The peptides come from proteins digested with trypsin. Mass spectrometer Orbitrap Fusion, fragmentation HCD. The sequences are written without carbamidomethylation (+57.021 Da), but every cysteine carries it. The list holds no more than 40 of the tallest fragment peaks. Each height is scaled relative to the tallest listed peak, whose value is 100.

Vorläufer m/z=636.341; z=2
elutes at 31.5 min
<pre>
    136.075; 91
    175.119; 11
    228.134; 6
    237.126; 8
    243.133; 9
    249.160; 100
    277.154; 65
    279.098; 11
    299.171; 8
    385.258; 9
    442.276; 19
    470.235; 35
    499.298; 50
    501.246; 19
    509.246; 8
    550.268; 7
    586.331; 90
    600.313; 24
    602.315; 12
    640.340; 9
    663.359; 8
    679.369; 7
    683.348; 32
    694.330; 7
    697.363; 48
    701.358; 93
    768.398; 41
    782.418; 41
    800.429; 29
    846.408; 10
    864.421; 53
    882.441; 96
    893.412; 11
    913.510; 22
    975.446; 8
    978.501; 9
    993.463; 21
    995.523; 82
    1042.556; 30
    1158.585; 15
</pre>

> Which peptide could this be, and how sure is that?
{"LYINAGGIHGSGL": "high, 99%"}

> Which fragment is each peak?
immonium Y (136.075), internal IN (228.134), a2 (249.160), b2 (277.154), internal INA (299.171), y5 (470.235), y7 (640.340), y8 (697.363), y9 (768.398), y10 (882.441), y11 (995.523), y12 (1158.585)

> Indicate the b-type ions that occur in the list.
b2.